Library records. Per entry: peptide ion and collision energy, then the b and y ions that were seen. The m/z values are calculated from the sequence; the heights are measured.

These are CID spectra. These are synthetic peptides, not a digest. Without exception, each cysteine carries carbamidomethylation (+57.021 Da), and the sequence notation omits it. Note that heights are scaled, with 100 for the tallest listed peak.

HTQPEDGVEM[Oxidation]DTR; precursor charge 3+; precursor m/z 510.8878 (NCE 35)
[
175.119; 3 y1+
184.090; 1 b3++
196.100; 1 y3++
232.616; 1 b4++
239.114; 1 b2+
269.618; 3 y4++
276.167; 8 y2+
297.138; 7 b5++
334.139; 32 y5++
354.651; 3 b6++
367.172; 14 b3+
383.162; 17 b7++
383.674; 17 y6++
391.194; 11 y3+
412.184; 9 y7++
432.696; 61 b8++
464.225; 1 b4+
469.698; 12 y8++
497.217; 16 b9++
534.219; 1 y9++
538.229; 26 y4+
570.735; 8 b10++
582.745; 4 y10++
593.268; 10 b5+
628.248; 6 b11++
667.272; 100 y5+
678.772; 4 b12++
697.299; 1 y12++
708.295; 8 b6+
765.316; 39 b7+
766.340; 14 y6+
823.361; 4 y7+
864.385; 18 b8+
938.388; 6 y8+
993.427; 2 b9+
1067.431; 1 y9+
]

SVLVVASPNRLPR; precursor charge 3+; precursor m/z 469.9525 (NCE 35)
[
175.119; 1 y1+
187.108; 8 b2+
193.132; 1 y3++
271.182; 1 y4++
272.172; 1 y2+
300.192; 6 b3+
328.204; 1 y5++
376.730; 2 y6++
385.256; 1 y3+
399.260; 6 b4+
420.246; 9 y7++
455.764; 8 y8++
498.329; 3 b5+
505.299; 39 y9++
512.301; 1 b10++
541.357; 1 y4+
568.843; 1 b11++
569.366; 2 b6+
611.375; 100 y11++
617.369; 1 b12++
655.400; 1 y5+
656.398; 1 b7+
660.909; 1 y12++
752.453; 1 y6+
753.451; 1 b8+
839.485; 1 y7+
867.493; 1 b9+
]

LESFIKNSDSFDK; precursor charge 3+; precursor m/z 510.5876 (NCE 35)
[
147.113; 1 y1+
205.108; 1 y3++
243.134; 21 b2+
248.624; 1 y4++
262.140; 1 y2+
306.137; 1 y5++
330.166; 2 b3+
349.653; 1 y6++
359.710; 1 b6++
406.675; 1 y7++
409.208; 1 y3+
416.732; 1 b7++
460.248; 1 b8++
470.722; 5 y8++
477.234; 1 b4+
496.240; 5 y4+
517.761; 1 b9++
527.264; 4 y9++
561.277; 1 b10++
590.318; 2 b5+
600.798; 9 y10++
611.267; 2 y5+
634.812; 1 b11++
644.314; 100 y11++
692.325; 2 b12++
698.299; 2 y6+
708.836; 21 y12++
718.413; 1 b6+
812.342; 3 y7+
832.456; 1 b7+
919.488; 1 b8+
940.437; 1 y8+
1034.515; 1 b9+
1053.521; 1 y9+
1121.547; 1 b10+
1200.589; 1 y10+
]

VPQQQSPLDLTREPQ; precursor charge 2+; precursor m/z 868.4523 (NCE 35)
[
244.129; 3 y2+
325.187; 2 b3+
373.172; 2 y3+
453.246; 8 b4+
486.261; 1 y8++
529.273; 25 y4+
534.788; 3 y9++
578.304; 1 y10++
581.304; 19 b5+
630.321; 33 y5+
642.333; 1 y11++
668.336; 18 b6+
682.370; 9 b12++
706.362; 2 y12++
743.405; 60 y6+
746.891; 45 b13++
765.389; 1 b7+
770.392; 10 y13++
795.418; 20 b14++
818.918; 100 y14++
858.432; 15 y7+
878.473; 5 b8+
971.516; 5 y8+
993.500; 40 b9+
1068.568; 88 y9+
1106.584; 11 b10+
1155.600; 67 y10+
1207.632; 7 b11+
1283.659; 16 y11+
1363.733; 12 b12+
1411.718; 14 y12+
1492.775; 48 b13+
1539.776; 7 y13+
1589.828; 1 b14+
1636.829; 1 y14+
]

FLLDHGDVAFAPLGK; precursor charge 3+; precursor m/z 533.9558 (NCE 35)
[
159.113; 1 y3++
204.134; 1 y2+
207.639; 1 y4++
243.158; 1 y5++
261.160; 10 b2+
313.668; 1 b5++
316.692; 4 y6++
342.179; 1 b6++
352.211; 3 y7++
374.244; 1 b3+
399.693; 1 b7++
401.745; 1 y8++
414.271; 8 y4+
449.227; 4 b8++
459.258; 1 y9++
484.745; 5 b9++
485.308; 13 y5+
487.769; 1 y10++
489.271; 1 b4+
556.298; 2 y11++
558.280; 2 b10++
613.812; 7 y12++
626.330; 1 b5+
632.377; 19 y6+
642.325; 1 b12++
670.354; 100 y13++
698.867; 1 b13++
703.414; 7 y7+
726.896; 6 y14++
727.377; 6 b14++
798.378; 2 b7+
802.482; 1 y8+
897.446; 3 b8+
917.509; 1 y9+
968.484; 4 b9+
974.531; 1 y10+
1111.589; 1 y11+
1115.552; 1 b10+
1186.589; 1 b11+
]

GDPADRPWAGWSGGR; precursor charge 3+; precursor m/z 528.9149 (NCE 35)
[
145.085; 1 y3++
173.056; 6 b2+
175.119; 3 y1+
232.140; 1 y2+
270.108; 2 b3+
281.640; 3 y5++
289.162; 10 y3+
306.640; 1 b6++
310.151; 2 y6++
341.146; 8 b4+
345.670; 3 y7++
355.167; 3 b7++
376.194; 22 y4+
448.206; 7 b8++
456.173; 4 b5+
483.725; 32 b9++
487.236; 11 y9++
512.236; 28 b10++
562.273; 11 y5+
565.286; 12 y10++
605.275; 39 b11++
612.274; 6 b6+
619.295; 22 y6+
622.800; 40 y11++
648.791; 25 b12++
658.318; 22 y12++
677.302; 3 b13++
690.332; 5 y7+
705.813; 12 b14++
706.845; 100 y13++
709.326; 3 b7+
764.358; 8 y14++
876.411; 1 y8+
895.406; 1 b8+
966.443; 4 b9+
973.464; 1 y9+
1023.464; 2 b10+
]